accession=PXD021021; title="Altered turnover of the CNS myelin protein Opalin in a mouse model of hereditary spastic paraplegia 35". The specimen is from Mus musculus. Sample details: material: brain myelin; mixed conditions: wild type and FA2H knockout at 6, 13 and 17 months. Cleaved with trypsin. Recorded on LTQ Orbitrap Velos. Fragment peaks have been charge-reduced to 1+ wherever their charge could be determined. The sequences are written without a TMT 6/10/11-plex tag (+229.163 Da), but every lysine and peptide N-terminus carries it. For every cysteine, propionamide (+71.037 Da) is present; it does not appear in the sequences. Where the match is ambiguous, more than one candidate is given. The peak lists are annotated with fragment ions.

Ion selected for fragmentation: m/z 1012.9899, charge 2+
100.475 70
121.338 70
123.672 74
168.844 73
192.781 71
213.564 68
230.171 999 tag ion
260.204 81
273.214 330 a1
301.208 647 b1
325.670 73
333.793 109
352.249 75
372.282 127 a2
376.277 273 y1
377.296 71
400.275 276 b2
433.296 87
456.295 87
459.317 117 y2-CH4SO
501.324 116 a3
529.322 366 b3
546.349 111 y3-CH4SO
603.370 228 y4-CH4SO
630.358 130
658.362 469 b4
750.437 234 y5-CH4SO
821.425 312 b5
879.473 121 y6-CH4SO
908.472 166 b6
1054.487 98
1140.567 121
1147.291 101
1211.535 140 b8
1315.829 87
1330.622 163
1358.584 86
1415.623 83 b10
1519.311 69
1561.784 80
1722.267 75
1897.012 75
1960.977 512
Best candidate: AVEEYSCEFGSM[+15.9949]K
Posterior probability: 99%
Chemical formula: C82[13C]8H139N17[15N]2O29S2; Matched intensity: 66%; Bonds covered: 9 of 12; Source protein: Solute carrier family 25 member 3 (Slc25a3, Q8VEM8); Position in protein: 46-58; Observed mass: 2023.965 Da; Stretches of unproven order: C7-E8, F9-G10, S11-M12